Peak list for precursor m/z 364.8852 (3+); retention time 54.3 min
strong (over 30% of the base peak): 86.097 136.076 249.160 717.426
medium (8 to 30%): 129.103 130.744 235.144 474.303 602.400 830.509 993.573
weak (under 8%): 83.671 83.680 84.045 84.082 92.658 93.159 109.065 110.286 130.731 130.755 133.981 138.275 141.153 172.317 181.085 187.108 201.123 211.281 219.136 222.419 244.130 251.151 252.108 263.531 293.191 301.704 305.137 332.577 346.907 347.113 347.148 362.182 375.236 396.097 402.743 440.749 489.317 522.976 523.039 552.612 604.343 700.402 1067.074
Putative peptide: VYIDKVRSL
ID confidence: secure
Not ruled out: none
Mods: none | Error: -0.1 ppm | Intensity explained: 71% | Bonds covered: 7 of 8 | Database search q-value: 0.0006 | Protein: Lamin-B1 (LMNB1, P20700) | Precursor neutral mass: 1091.634 Da | Order not fixed by the main ion series: S8-L9
Peak labels:
84.082 immonium K-17
86.097 immonium L/I
136.076 immonium Y
201.123 y2-18
219.136 y2
235.144 a2
244.130 internal DK
293.191 y5-17(2+)
301.704 y5(2+)
375.236 y3
474.303 y4
602.400 y5
700.402 b6-18
717.426 y6
830.509 y7
993.573 y8

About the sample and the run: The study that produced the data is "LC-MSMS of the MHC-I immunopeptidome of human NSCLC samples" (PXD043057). The sample was sourced from Homo sapiens. Experimental condition: material: lung tumor tissue; clinical group: non-small cell lung carcinoma; extract: MHC class I immunoprecipitation (W6/32), eluted peptides. Enzyme: none (no digestion step). For these measurements the instrument was orbitrap.